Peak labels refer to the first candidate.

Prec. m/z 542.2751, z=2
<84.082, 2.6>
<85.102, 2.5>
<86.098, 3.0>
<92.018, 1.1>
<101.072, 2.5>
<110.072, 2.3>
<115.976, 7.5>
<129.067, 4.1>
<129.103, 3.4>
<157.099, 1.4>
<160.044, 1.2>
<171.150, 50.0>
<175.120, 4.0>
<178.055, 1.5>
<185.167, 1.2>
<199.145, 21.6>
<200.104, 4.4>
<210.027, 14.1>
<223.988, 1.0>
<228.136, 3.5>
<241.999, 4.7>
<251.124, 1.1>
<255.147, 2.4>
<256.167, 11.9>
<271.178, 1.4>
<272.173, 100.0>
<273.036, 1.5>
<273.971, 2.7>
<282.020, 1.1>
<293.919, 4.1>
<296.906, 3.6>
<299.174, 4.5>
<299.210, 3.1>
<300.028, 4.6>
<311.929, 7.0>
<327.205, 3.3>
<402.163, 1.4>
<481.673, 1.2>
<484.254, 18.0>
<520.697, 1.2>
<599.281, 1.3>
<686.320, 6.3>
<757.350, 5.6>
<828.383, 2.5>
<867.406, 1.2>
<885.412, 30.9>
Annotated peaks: [(175.12, "y1 +R"), (272.17, "y2 +P"), (484.25, "y4 +PD"), (599.28, "y5 +D"), (686.32, "y6 +S"), (757.35, "y7 +A"), (828.38, "y8 +A"), (885.41, "y9 +G"), (199.15, "b2 +VV"), (256.17, "b3 +G"), (327.21, "b4 +A"), (255.15, "y2-NH3"), (867.41, "y9-H2O"), (171.15, "a2"), (299.21, "a4"), (101.07, "int(GA-CO)"), (129.07, "int(GA)"), (129.10, "int(VG-CO)"), (157.10, "int(VG)"), (200.10, "int(GAA)"), (228.14, "int(VGA)"), (299.17, "int(VGAA)")]
Candidates:
* VVGAASDPDPR 0.99
PTMs: none; Calculated monoisotopic mass: 1082.5356 Da; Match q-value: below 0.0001; Measured neutral mass: 1082.536 Da; Residues the ladder does not order: P8-D9

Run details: Proteolysis was carried out with trypsin. The data come from Q Exactive.